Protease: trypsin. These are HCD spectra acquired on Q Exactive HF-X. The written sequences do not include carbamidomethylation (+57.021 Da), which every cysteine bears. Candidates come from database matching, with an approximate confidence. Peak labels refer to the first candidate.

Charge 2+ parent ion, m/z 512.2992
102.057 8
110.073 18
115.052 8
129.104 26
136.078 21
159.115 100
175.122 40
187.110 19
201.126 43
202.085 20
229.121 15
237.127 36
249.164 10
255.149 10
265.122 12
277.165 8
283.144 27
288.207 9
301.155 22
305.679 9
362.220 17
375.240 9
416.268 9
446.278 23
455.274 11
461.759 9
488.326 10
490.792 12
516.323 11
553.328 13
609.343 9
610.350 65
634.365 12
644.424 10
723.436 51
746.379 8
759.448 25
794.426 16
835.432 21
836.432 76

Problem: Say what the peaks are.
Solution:
175.122  y1
416.268  y3
553.328  y4
277.165  y4(2+)
610.350  y5
305.679  y5(2+)
723.436  y6
362.220  y6(2+)
455.274  y8(2+)
115.052  b1
202.085  b2
301.155  b3
283.144  b3-18
110.073  immonium H

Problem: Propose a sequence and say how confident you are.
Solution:
1. [Carbamyl]-ASVLGHIQR [0.85]

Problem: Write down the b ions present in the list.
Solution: b1, b2 and b3.

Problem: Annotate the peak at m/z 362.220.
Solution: The ion y6(2+) accounts for m/z 362.220: the last 6 residues (LGHIQR), charge 2+.

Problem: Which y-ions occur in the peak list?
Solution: y1, y3, y4, y5, y6 and y8.